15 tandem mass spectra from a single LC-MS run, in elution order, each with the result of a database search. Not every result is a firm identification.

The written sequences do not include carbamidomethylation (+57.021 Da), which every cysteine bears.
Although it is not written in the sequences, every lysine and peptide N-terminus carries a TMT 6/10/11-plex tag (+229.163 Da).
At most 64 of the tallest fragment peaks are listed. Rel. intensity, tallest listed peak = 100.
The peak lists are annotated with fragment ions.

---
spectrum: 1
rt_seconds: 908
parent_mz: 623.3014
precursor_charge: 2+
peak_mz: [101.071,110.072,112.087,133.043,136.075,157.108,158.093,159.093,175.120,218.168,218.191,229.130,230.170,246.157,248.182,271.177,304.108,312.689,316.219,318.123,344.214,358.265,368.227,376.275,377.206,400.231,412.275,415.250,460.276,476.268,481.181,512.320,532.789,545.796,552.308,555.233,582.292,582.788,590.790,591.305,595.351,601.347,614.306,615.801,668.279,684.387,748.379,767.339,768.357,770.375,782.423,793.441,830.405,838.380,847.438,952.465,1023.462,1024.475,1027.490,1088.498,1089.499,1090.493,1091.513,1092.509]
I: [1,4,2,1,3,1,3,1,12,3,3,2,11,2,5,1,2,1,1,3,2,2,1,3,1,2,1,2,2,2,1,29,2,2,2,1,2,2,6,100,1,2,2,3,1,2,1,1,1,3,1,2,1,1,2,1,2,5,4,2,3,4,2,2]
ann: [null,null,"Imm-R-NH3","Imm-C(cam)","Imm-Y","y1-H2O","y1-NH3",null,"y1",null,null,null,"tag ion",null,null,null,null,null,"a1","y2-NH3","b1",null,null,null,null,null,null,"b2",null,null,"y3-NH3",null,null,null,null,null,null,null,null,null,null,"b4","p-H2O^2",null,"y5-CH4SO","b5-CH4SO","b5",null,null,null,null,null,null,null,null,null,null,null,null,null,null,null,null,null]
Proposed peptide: NAVSM[+15.9949]YCR, probability 90%
Modified residues: oxidation on M5
Bond coverage: 5 of 7
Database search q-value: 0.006
Species: Rattus norvegicus

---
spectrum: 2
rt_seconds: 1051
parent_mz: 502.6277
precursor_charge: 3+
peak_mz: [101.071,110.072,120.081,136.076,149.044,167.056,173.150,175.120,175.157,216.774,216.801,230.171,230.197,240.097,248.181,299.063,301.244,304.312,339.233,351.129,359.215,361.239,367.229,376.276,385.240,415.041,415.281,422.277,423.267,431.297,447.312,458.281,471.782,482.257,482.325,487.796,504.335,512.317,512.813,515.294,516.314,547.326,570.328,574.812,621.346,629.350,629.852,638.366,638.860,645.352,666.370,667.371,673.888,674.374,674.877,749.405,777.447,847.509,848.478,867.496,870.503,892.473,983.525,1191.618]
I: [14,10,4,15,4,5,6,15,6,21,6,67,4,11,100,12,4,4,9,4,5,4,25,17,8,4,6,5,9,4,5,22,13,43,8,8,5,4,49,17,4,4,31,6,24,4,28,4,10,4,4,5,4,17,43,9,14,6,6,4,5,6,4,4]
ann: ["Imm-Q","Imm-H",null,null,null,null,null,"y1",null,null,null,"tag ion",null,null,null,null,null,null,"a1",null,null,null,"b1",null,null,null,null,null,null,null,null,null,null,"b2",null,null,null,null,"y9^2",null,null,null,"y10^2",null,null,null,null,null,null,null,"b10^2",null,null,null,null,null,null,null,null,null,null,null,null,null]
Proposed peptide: HDAPARRGQLR, probability 85%
Modified residues: only the fixed ones
Bond coverage: 3 of 10
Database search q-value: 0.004

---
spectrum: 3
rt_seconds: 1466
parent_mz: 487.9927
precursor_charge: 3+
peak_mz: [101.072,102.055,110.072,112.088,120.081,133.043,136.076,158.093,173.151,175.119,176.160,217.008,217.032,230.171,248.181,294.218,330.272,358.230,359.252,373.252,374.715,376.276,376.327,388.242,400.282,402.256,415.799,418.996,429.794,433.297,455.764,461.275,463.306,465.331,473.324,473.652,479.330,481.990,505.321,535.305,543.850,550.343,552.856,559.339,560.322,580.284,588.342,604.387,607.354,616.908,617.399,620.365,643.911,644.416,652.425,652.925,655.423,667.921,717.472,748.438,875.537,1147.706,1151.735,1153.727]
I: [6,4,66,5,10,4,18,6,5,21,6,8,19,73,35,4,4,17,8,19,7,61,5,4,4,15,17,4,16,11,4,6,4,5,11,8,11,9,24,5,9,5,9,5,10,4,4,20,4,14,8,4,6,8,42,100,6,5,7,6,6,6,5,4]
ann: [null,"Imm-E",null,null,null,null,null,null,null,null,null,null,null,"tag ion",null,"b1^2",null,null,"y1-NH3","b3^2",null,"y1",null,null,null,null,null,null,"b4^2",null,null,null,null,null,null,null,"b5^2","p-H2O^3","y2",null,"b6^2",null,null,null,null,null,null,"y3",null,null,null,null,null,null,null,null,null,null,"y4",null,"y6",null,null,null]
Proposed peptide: KGTLVEK, probability 98%
Modified residues: only the fixed ones
Bond coverage: 5 of 6
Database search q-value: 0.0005

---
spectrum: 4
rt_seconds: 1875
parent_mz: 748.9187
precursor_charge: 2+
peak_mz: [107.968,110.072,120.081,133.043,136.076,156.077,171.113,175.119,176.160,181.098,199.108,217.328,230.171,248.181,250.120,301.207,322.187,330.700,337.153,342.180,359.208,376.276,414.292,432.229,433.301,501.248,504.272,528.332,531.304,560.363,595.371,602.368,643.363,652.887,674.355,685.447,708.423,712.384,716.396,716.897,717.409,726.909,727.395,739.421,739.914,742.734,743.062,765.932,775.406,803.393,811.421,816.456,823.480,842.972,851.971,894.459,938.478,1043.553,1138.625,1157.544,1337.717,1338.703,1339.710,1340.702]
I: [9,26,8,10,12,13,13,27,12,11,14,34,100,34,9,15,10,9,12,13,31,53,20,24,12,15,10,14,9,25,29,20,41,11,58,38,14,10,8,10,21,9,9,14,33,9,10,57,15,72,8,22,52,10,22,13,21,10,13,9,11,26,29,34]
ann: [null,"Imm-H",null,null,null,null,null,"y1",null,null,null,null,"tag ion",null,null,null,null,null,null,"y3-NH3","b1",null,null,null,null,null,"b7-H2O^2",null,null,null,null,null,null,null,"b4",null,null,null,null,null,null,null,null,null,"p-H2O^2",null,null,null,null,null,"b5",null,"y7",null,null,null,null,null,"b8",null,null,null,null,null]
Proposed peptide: ESIDHLTIPSR, probability 99%
Modified residues: only the fixed ones
Bond coverage: 5 of 10
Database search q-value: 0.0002
Species: Rattus norvegicus

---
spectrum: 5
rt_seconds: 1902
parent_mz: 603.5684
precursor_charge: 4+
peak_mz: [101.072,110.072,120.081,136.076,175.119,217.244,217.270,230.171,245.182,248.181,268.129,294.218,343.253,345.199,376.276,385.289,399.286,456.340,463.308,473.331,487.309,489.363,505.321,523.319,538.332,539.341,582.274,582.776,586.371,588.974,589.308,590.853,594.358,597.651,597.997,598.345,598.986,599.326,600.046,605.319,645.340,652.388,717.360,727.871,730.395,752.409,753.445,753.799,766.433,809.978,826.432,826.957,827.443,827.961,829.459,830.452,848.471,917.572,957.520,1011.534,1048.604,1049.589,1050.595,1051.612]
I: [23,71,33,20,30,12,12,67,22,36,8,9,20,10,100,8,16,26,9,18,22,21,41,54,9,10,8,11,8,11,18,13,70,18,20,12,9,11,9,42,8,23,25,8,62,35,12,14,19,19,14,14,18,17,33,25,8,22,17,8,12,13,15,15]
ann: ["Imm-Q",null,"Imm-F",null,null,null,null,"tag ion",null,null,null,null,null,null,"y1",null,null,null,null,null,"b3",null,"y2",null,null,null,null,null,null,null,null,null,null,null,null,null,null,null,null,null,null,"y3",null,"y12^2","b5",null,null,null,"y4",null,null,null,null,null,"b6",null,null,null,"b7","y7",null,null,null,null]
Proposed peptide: ASVDQVQPSTSASSANFEK, probability 99%
Modified residues: only the fixed ones
Bond coverage: 9 of 18
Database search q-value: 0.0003
Species: Rattus norvegicus

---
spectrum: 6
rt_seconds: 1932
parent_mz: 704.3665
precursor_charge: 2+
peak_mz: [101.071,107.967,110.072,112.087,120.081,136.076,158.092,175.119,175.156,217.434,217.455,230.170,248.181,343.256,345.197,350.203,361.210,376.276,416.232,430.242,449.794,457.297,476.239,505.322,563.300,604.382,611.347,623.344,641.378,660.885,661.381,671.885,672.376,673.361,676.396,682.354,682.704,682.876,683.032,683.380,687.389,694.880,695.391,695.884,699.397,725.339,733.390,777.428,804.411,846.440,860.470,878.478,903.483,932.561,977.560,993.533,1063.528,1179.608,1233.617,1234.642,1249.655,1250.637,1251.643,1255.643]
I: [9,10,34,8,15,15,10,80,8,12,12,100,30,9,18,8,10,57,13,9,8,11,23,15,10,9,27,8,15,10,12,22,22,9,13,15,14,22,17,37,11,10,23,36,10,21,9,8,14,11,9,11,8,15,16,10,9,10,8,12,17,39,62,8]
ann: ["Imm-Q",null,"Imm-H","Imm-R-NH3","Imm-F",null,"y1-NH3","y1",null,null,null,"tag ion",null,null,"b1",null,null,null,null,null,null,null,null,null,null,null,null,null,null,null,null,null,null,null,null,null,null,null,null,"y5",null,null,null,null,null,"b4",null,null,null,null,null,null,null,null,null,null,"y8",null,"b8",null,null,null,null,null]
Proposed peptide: DQHDTFFLR, probability 90%
Modified residues: only the fixed ones
Bond coverage: 3 of 8
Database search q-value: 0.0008

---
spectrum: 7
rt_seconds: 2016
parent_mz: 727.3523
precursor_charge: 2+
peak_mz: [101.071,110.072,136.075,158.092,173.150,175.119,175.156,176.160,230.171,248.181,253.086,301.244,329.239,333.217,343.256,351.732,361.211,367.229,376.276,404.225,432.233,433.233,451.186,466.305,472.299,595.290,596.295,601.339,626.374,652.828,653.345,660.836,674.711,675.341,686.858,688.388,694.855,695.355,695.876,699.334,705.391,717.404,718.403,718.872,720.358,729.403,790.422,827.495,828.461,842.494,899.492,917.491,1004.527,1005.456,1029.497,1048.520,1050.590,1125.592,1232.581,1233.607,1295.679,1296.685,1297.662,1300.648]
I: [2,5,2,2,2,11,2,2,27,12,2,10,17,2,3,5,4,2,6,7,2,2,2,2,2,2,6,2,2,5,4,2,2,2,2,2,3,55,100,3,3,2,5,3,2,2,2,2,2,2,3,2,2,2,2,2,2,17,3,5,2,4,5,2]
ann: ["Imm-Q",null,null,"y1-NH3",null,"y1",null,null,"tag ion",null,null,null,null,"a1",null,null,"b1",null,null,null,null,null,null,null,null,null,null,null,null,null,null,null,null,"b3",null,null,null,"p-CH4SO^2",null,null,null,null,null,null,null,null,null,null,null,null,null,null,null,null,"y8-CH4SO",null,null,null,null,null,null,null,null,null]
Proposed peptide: MWQSM[+15.9949]CPLR, probability 90%
Modified residues: oxidation on M5
Bond coverage: 3 of 8
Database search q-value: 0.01

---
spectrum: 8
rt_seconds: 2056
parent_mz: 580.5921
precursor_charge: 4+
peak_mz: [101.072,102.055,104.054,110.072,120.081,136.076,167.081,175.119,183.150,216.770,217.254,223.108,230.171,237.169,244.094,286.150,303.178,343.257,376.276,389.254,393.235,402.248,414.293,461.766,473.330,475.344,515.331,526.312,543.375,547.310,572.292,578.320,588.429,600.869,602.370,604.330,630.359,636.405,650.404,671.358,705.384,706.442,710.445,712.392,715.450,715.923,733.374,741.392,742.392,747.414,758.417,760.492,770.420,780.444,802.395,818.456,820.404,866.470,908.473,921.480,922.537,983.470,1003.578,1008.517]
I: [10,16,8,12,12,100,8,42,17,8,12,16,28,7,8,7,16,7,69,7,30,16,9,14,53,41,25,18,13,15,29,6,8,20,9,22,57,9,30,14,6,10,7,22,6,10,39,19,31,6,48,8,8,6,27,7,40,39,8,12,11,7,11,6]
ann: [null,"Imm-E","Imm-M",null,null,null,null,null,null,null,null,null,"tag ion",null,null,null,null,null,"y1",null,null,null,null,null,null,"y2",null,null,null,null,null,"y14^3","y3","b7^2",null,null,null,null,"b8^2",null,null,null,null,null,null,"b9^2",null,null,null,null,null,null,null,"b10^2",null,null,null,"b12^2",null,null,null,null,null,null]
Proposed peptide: KRPASMAVMEGDLVK, probability 99%
Modified residues: only the fixed ones
Bond coverage: 8 of 14
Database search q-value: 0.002
Species: Rattus norvegicus
Probably mixed in: YPGGESYQDLVQR, 3+, precursor 580.96. Ions: y1 (175.12) | y2 (303.18) | y3 (402.25) | y4 (515.33) | b3 (547.31) | b4 (604.33) | y5 (630.36) | b5 (733.37) | y6 (758.42) | b6 (820.40) | y7 (921.48) | b7 (983.47) | y8 (1008.52)

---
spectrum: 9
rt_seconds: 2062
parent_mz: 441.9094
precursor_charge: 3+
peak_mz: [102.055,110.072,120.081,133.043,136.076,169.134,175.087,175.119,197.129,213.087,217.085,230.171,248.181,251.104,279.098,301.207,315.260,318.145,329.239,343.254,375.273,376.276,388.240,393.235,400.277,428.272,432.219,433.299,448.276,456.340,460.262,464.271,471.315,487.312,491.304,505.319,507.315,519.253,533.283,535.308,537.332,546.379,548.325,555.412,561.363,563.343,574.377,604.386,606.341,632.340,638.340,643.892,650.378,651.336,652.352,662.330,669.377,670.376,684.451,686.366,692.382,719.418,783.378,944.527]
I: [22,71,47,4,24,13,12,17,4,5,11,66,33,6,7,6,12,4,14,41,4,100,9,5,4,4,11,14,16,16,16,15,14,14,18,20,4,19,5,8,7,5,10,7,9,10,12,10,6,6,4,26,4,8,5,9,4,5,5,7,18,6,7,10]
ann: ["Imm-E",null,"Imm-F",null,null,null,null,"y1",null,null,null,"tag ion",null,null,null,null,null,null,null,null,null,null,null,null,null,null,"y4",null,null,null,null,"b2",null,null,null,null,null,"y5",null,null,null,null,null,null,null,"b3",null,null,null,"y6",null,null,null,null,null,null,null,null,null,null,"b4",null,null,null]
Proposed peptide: SFVELSGAER, probability 99%
Modified residues: only the fixed ones
Bond coverage: 6 of 9
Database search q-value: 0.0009
Species: Rattus norvegicus

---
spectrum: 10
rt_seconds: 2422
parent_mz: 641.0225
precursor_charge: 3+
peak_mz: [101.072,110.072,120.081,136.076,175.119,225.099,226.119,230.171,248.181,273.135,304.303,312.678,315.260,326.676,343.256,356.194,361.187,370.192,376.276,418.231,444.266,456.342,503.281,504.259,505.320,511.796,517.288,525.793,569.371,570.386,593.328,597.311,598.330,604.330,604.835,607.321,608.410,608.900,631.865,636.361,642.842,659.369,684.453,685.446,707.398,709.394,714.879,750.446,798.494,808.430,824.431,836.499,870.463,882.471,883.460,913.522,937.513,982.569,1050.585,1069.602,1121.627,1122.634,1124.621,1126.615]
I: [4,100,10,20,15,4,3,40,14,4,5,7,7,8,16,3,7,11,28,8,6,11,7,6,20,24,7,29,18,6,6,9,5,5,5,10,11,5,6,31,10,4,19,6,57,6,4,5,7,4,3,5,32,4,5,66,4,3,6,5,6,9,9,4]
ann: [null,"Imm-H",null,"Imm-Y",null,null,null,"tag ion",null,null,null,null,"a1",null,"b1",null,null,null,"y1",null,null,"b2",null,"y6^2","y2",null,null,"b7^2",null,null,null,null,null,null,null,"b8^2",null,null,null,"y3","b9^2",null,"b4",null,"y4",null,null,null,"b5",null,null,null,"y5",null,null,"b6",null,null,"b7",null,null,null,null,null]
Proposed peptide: ILLDNDHYAMEK with an M+1 precursor, probability 90%
Modified residues: only the fixed ones
Bond coverage: 10 of 11

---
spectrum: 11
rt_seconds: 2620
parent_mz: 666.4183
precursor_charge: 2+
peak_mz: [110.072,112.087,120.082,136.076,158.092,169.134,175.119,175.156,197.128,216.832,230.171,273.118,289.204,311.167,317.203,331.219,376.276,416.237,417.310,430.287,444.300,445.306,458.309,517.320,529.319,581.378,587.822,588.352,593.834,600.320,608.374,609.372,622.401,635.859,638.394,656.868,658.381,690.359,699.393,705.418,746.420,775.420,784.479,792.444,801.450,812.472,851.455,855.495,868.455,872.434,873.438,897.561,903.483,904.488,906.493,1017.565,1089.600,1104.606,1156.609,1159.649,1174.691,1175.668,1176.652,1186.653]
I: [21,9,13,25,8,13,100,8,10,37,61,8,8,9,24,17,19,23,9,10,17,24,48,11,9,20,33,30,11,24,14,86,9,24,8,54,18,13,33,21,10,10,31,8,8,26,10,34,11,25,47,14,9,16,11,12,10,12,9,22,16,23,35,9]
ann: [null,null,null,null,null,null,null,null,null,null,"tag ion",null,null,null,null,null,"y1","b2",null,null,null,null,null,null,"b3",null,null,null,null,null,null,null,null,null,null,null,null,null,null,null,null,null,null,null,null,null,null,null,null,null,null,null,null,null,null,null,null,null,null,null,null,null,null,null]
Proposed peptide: ADIINSLK, probability 50%
Probably mixed in: SISAPVIFDR, 2+, precursor 667.39. Ions: y1 (175.12) | b2 (430.29) | b3 (517.32) | b4 (588.35) | y6 (746.42) | b6 (784.48) | b7 (897.56) | y8 (904.49) | b9 (1159.65)

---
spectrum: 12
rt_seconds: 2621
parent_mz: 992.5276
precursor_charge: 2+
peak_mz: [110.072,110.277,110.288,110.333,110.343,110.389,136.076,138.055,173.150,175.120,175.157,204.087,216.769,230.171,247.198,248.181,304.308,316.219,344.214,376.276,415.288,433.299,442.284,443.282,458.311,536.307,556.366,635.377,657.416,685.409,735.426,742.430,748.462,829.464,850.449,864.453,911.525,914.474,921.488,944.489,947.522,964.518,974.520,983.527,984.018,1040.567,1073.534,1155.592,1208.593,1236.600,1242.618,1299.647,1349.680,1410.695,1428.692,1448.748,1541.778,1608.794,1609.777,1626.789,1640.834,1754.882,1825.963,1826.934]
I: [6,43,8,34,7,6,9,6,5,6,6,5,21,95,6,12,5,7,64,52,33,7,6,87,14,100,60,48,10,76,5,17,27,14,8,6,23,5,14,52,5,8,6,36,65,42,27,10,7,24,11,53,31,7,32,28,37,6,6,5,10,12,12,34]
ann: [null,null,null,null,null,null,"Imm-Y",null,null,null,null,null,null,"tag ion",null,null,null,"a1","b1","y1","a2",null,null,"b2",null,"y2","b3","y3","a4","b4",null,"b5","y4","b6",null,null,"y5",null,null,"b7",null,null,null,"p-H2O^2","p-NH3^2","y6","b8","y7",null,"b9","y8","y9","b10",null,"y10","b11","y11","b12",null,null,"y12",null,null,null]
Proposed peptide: NVLEGSDEYLVCK, probability 99%
Modified residues: only the fixed ones
Bond coverage: 12 of 12
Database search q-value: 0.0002

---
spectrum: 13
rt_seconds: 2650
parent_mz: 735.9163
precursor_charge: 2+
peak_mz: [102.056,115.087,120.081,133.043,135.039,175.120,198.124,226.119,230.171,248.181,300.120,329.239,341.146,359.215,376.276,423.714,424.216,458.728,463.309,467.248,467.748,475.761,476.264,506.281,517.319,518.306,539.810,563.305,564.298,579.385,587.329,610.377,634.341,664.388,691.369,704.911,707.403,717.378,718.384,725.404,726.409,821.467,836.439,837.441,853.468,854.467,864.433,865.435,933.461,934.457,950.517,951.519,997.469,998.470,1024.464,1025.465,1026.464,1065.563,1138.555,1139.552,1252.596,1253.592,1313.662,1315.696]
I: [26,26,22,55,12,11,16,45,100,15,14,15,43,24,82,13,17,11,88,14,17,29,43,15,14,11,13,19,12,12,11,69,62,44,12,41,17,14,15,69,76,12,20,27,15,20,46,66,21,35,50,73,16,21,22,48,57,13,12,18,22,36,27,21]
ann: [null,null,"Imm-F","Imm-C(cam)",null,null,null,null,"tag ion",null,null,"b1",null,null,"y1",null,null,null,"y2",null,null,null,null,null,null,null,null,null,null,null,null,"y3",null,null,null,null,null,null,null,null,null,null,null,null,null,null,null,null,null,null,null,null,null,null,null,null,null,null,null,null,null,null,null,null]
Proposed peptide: VLMGACFSK, probability 90%
Modified residues: only the fixed ones
Bond coverage: 4 of 8
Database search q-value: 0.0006
Species: Rattus norvegicus
Probably mixed in: EFGATECINPQDFSK, 3+, precursor 734.37. Ions: b2 (506.28) | b3 (563.31) | b4 (634.34) | y4 (725.40) | y5 (853.47) | b6 (864.43) | y6 (950.52) | b7 (1024.46)

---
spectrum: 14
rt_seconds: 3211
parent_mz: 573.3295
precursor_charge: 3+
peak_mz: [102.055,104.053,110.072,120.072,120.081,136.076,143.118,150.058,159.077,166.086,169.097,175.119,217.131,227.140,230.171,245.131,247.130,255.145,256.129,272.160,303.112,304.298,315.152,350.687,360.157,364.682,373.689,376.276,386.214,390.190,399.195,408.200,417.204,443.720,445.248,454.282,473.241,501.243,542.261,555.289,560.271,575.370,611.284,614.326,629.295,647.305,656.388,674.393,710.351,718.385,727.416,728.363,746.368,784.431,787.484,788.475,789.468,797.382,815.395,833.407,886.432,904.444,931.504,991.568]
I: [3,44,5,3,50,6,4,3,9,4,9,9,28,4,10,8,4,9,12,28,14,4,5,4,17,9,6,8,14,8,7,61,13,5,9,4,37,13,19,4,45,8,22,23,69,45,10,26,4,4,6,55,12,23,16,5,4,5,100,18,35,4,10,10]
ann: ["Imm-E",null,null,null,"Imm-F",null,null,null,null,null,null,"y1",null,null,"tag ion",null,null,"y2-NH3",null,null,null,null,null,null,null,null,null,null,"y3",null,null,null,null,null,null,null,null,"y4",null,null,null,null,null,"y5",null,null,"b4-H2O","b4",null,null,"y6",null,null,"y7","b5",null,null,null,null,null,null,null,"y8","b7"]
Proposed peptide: TLETIFGIIDNPR, probability 99%
Modified residues: only the fixed ones
Bond coverage: 8 of 12
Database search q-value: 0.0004

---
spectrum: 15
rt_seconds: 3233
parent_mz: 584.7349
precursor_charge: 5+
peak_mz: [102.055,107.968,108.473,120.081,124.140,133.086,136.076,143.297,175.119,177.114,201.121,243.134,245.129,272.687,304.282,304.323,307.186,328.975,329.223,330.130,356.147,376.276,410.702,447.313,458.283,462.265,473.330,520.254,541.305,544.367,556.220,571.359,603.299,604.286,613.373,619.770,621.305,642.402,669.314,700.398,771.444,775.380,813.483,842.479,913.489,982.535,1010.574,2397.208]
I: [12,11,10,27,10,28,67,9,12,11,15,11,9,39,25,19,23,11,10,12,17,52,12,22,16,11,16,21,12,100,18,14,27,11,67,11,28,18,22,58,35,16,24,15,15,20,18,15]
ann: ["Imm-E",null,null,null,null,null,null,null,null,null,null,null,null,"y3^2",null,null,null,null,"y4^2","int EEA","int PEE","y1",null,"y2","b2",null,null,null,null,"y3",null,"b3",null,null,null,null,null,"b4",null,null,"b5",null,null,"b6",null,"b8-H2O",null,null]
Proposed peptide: EVLAEAASVLEPVGLPEEAELPAK, probability 90%
Modified residues: only the fixed ones
Bond coverage: 9 of 23
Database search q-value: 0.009
Species: Rattus norvegicus

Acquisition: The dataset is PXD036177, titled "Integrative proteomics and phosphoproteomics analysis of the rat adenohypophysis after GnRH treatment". Source organism: Rattus norvegicus. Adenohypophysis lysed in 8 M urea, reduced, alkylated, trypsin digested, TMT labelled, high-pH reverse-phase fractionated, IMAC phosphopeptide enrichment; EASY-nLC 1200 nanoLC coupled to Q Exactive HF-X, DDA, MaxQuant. Proteolysis: trypsin. MS/MS fragmentation: HCD.